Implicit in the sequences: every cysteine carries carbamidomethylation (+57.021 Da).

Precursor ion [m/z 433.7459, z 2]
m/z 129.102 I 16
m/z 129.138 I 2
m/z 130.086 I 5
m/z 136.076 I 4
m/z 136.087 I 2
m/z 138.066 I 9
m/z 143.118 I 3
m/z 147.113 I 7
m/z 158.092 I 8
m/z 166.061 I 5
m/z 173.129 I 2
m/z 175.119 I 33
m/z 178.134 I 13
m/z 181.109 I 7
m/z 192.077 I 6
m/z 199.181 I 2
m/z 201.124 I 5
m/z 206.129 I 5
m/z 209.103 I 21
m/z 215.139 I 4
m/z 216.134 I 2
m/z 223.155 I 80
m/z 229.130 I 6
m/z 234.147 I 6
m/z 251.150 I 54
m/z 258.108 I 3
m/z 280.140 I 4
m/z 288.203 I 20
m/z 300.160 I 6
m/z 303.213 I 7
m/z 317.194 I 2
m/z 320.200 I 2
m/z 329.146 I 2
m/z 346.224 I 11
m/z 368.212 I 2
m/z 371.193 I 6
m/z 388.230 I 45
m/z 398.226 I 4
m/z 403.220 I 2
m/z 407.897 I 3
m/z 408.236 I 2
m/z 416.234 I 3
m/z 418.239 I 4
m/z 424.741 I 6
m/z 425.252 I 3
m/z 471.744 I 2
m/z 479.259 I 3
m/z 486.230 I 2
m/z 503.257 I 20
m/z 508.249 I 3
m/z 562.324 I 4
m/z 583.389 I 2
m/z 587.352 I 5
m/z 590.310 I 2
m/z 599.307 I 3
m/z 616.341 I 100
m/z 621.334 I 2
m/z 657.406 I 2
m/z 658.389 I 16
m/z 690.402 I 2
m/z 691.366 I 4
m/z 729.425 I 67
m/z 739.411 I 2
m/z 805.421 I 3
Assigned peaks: 175.12 y1 +R | 317.19 y3 +AA | 388.23 y4 +A | 503.26 y5 +D | 616.34 y6 +L | 729.43 y7 +L | 251.15 b2 +HL | 479.26 b4 +LD | 621.33 b6 +AA | 158.09 y1-NH3 | 229.13 y2-NH3 | 486.23 y5-NH3 | 300.16 y6-NH3²⁺ | 346.22 b3-H2O | 223.16 a2 | 424.74 parent-H2O²⁺ | 258.11 internal DAA | 329.15 internal DAAA | 371.19 internal LDAA
Sequence: HLLDAAAR
Probability: 0.99
Modifications: none
Calculated mass: 865.4770 Da
Mass error: +0.3 ppm
Backbone bonds with an ion: 7 of 7
Precursor neutral mass: 865.477 Da
Stretches of unproven order: none

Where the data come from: Conditions of this sample: organism: Metallosphaera javensis; material: whole cells; treatment: none (host monoculture). The protease here was trypsin. For these measurements the instrument was Orbitrap Exploris 480 and fragmentation was done by HCD.